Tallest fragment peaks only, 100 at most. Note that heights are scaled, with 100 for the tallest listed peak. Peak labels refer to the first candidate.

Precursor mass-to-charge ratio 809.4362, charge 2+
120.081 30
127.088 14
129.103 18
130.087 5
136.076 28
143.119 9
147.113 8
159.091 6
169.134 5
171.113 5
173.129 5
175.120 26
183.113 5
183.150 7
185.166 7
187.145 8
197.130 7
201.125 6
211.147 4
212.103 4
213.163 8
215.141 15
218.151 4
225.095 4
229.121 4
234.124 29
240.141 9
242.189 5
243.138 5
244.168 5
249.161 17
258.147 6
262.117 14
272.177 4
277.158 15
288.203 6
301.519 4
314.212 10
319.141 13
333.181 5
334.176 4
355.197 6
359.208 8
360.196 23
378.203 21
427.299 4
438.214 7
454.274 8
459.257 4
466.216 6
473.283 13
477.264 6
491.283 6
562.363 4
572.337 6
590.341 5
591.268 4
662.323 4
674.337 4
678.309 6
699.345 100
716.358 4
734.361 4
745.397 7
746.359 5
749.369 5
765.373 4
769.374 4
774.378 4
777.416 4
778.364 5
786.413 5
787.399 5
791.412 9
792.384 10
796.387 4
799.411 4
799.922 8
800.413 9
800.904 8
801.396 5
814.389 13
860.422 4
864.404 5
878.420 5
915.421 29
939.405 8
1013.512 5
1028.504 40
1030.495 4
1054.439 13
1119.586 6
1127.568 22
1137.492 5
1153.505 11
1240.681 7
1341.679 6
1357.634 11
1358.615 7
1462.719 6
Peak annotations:
175.120 → y1 +R
359.208 → y3 +PS
699.345 → y6 +PD(+57.02)A
915.421 → y8 +TD
1028.504 → y9 +L
1127.568 → y10 +V
277.158 → b2 +LY
378.203 → b3 +T
491.283 → b4 +L
360.196 → b3-H2O
473.283 → b4-H2O
572.337 → b5-H2O
249.161 → a2
800.413 → precursor-H2O++
800.904 → precursor-NH3++
136.076 → immonium Y
Match: LYTLVLTDPD(+57.02)APSR
Est. probability: 0.70
Next best: something unlisted - 0.30
Neutral mass: 1616.858 Da

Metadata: The sample analysed here came from Homo sapiens. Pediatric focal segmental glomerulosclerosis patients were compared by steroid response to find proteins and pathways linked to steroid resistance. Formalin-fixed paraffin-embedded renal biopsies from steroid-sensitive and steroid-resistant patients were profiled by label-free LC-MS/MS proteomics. Sample conditions: material: kidney biopsy, formalin-fixed paraffin-embedded; clinical group: focal segmental glomerulosclerosis (children). Digested with trypsin. Setup: Q Exactive HF, HCD.